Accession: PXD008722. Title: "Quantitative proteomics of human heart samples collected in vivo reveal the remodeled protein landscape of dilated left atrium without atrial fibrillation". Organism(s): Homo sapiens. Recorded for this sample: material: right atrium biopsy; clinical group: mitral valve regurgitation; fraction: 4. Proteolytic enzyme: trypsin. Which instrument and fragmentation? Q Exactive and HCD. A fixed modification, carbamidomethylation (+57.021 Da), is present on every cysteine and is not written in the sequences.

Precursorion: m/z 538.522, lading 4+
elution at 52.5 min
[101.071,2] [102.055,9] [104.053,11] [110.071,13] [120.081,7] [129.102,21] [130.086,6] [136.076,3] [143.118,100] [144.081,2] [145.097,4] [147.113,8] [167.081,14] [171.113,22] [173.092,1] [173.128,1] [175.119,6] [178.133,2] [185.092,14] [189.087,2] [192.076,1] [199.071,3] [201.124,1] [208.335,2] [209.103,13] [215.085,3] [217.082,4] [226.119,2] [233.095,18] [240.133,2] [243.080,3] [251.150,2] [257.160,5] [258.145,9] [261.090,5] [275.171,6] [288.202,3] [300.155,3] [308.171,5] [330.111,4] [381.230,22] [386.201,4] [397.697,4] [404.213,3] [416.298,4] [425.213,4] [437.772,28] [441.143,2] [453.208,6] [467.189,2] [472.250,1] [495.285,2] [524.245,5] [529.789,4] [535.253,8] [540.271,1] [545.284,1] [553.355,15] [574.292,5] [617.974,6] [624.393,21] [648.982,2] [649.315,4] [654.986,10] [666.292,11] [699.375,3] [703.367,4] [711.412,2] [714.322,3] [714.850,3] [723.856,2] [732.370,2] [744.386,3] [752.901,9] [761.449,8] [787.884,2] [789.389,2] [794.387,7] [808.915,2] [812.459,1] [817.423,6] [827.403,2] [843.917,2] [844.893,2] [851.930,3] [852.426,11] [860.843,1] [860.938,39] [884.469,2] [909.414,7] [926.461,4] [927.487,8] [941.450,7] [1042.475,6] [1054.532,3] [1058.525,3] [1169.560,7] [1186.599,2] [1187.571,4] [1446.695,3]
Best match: GIEMSEVRLNLDKMMEQK
Match confidence: near certain, 99%
Runners-up: n/a
Theoretical neutral mass: 2150.0534 Da
Intensity explained: 54%
From protein: Dihydrolipoyl dehydrogenase, mitochondrial (DLD, P09622)
Protein's organism: Homo sapiens
Order taken from the database: G1-I2, R8-L11
Peak assignments: 101.071 is imm. Q | 102.055 is imm. E | 104.053 is imm. M | 129.102 is y1-H2O | 130.086 is y1-NH3 | 143.118 is a2 | 147.113 is y1 | 171.113 is b2 | 189.087 is SE-CO internal | 199.071 is SE-H2O internal | 217.082 is SE internal | 233.095 is EM-CO internal | 243.080 is EM-H2O internal | 257.160 is y2-H2O | 258.145 is y2-NH3 | 261.090 is EM internal | 275.171 is y2 | 300.155 is b3 | 386.201 is y3-H2O | 397.697 is y6^2+ | 404.213 is y3 | 472.250 is SEVR internal | 535.253 is y4 | 545.284 is y13^3+ | 574.292 is y14^3+ | 617.974 is y15^3+ | 666.292 is y5 | 703.367 is y11^2+ | 744.386 is y12-NH3^2+ | 752.901 is y12^2+ | 794.387 is y6 | 808.915 is b14^2+ | 817.423 is y13^2+ | 851.930 is y14-H2O^2+ | 852.426 is y14-NH3^2+ | 860.938 is y14^2+ | 909.414 is y7 | 926.461 is y15^2+